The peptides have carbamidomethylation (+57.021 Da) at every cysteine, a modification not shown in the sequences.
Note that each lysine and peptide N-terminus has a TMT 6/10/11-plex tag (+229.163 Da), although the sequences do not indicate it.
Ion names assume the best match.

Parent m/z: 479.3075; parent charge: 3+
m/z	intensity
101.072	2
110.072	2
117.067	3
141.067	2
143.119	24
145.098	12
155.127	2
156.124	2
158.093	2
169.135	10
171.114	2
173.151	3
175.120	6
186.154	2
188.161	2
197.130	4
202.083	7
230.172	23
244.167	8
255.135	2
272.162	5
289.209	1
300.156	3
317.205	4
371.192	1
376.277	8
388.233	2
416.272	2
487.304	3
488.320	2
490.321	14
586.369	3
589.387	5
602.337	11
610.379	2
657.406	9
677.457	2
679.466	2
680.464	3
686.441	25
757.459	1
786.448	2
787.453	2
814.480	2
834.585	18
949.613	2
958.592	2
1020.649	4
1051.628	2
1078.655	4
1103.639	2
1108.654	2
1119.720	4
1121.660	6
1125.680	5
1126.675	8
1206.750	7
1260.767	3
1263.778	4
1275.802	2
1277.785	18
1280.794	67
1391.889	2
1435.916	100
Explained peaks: cleaved tag = 230.17; a1 = 289.21; b1 = 317.21; y1 = 376.28; b2 = 416.27; b4 = 602.34; y3 = 834.59; y4 = 949.61; y5 = 1020.65; y6 = 1119.72; parent = 1435.92
ID: SVADTKK
Assignment confidence: 0.90
Calculated monoisotopic mass: 1434.9015 Da; Share of listed intensity explained: 36%; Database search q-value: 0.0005; Neutral mass: 1434.901 Da; Order not shown by the fragments: T5-K6

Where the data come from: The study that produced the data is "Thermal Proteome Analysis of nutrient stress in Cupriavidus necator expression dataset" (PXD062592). Biological source: Cupriavidus necator H16. Sample details: strain: H16; material: cells. Digestion: trypsin. The data come from Q Exactive. Charge deconvolution was applied to those fragments whose charge was readable.